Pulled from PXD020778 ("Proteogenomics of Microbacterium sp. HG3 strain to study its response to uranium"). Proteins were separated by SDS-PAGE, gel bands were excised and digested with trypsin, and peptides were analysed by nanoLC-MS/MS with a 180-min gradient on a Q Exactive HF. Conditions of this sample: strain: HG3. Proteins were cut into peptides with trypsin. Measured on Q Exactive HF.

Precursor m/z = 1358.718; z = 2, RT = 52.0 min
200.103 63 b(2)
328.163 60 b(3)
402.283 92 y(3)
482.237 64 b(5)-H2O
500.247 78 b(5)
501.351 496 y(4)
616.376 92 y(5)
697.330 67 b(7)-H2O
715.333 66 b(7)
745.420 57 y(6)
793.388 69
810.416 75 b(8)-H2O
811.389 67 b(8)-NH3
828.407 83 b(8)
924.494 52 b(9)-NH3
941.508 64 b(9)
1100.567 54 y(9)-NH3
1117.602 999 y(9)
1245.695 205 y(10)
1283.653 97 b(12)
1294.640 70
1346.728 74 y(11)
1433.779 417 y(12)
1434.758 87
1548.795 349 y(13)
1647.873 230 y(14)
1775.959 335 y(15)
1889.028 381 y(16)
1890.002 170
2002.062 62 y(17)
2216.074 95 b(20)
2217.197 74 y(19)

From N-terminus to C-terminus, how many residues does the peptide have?
Length: 24 residues.

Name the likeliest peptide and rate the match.
AQQTANTILQVDSTKPQFEDVKVR, probability 99%

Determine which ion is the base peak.
Ion y(9) is the peak at m/z 1117.602: the last 9 residues (PQFEDVKVR), charge 1+.

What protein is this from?
ABC transporter family substrate-binding protein (NMQ05_07820, A0ACD4BA27, Microbacterium maritypicum), residues 303 to 326 (shared; other genes: 2).

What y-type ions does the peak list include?
y3, y4, y5, y6, y9, y10, y11, y12, y13, y14, y15, y16, y17 and y19.